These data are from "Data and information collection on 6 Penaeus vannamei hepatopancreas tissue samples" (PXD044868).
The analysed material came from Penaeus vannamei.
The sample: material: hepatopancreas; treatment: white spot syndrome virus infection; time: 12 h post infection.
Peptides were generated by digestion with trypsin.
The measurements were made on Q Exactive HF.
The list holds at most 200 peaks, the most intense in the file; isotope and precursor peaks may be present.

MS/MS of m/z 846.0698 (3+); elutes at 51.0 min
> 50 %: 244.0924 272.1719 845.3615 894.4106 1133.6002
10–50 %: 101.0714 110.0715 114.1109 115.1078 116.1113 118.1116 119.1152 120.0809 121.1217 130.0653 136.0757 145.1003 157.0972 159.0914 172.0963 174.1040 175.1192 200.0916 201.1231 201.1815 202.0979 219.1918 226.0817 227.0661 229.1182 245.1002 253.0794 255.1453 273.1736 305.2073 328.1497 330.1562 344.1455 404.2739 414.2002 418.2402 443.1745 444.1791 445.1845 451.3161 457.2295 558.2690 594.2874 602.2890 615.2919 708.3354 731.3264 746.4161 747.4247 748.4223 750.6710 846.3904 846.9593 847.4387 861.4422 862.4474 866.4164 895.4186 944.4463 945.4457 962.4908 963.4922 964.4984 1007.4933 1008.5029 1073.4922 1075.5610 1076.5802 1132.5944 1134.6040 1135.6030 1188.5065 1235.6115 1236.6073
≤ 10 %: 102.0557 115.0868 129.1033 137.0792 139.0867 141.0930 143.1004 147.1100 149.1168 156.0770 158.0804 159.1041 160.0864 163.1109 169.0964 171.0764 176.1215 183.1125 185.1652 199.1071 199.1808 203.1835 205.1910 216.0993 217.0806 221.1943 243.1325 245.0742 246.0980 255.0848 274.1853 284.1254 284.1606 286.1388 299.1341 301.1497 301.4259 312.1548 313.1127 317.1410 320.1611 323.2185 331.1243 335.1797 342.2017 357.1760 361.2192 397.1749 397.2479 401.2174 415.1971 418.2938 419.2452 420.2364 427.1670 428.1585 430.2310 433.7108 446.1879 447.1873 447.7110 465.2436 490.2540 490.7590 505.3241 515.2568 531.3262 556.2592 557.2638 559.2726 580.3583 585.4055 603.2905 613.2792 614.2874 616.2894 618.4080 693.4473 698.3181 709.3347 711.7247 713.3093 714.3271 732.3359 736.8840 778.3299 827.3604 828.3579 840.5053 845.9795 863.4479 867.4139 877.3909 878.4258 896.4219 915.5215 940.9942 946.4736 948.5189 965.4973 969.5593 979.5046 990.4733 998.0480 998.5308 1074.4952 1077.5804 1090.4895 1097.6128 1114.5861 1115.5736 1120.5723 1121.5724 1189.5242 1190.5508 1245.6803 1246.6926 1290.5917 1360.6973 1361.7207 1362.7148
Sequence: VLDHENWILDLDEVNESNEPR [firm]
Modified residues: none
Precursor mass error: -0.1 ppm
Intensity explained: 31%
Bonds covered: 16 of 20
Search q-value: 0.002
Organism: Penaeus vannamei
Residues the ladder does not order: V1-H4, V14-N15
Interpreted peaks: 272.1719 -> y2; 894.4106 -> b7; 175.1192 -> y1; 602.2890 -> y5; 110.0715 -> H immonium; 114.1109 -> reporter ion; 116.1113 -> reporter ion; 115.1078 -> reporter ion; 1007.4933 -> b8; 121.1217 -> reporter ion; 1188.5065 -> y10; 944.4463 -> y8; 119.1152 -> reporter ion; 118.1116 -> reporter ion; 895.4186 -> b7 M+1; 731.3264 -> y6; 708.3354 -> b6; 1235.6115 -> b10; 1008.5029 -> b8 M+1; 945.4457 -> y8 M+1; 344.1455 -> int(DLD); 866.4164 -> a7; 159.0914 -> W immonium; 255.1453 -> y2-NH3; 273.1736 -> y2 M+1; 1073.4922 -> y9; 457.2295 -> int(LDLD); 594.2874 -> b5; 1236.6073 -> b10 M+1; 732.3359 -> y6 M+1; 603.2905 -> y5 M+1; 828.3579 -> y7-NH3; 1120.5723 -> b9; 331.1243 -> int(NES); 102.0557 -> E immonium; 896.4219 -> b7 M+2; 990.4733 -> b8-NH3; 447.7110 -> b7^2; 185.1652 -> a2; 515.2568 -> y4; 877.3909 -> b7-NH3; 1121.5724 -> b9 M+1; 1074.4952 -> y9 M+1; 709.3347 -> b6 M+1; 867.4139 -> a7 M+1; 465.2436 -> b4; 342.2017 -> int(ILD); 979.5046 -> a8; 176.1215 -> y1 M+1; 827.3604 -> y7-H2O; 401.2174 -> y3; 713.3093 -> y6-H2O; 313.1127 -> int(NES-H2O)